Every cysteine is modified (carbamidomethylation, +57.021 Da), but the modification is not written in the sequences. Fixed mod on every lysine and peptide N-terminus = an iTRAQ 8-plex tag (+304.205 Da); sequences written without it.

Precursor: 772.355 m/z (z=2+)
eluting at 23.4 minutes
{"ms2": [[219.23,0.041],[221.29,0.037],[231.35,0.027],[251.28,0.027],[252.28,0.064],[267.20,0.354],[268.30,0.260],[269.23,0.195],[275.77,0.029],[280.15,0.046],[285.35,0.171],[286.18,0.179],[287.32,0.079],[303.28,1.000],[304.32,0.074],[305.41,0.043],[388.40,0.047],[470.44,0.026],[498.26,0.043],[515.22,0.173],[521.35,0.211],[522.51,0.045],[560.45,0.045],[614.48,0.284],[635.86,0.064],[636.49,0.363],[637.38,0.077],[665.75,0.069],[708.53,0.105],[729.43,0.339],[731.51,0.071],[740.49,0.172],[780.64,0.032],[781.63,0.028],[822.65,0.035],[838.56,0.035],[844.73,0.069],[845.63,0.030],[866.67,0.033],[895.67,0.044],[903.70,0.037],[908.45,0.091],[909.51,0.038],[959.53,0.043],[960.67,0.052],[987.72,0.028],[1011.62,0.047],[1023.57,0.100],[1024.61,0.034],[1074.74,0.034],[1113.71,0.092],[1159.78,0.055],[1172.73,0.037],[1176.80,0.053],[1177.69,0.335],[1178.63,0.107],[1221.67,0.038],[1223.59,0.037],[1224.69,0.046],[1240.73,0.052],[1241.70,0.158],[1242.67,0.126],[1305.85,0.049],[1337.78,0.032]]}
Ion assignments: 303.28 -> y2 +QR, 515.22 -> y4 +PD, 614.48 -> y5 +V, 908.45 -> y7 +M(+15.99)M(+15.99), 1023.57 -> y8 +D, 521.35 -> b2 +TD, 636.49 -> b3 +D, 1241.70 -> b8, 285.35 -> y2-H2O, 286.18 -> y2-NH3, 498.26 -> y4-NH3, 1011.62 -> b6-H2O, 1223.59 -> b8-H2O, 522.51 -> b2 M+1, 637.38 -> b3 M+1, 909.51 -> y7 M+1, 1024.61 -> y8 M+1, 1242.67 -> b8 M+1
Proposed sequence: TDDM(+15.99)M(+15.99)VPDQR [firm, 99%]
Modified residues: oxidation on M4 and oxidation on M5
Calculated monoisotopic mass: 1542.6961 Da
Backbone bonds with an ion: 5 of 9

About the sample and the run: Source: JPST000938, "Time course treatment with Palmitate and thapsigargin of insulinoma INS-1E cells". Sample organism: Rattus rattus. Experimental condition: material: INS-1E insulinoma cells; strain: INS-1E. Digestion protease: trypsin. Instrument used: LTQ Orbitrap Velos. Fragmentation used: CID. Fragments were measured at unit resolution, so match them within 0.5 m/z.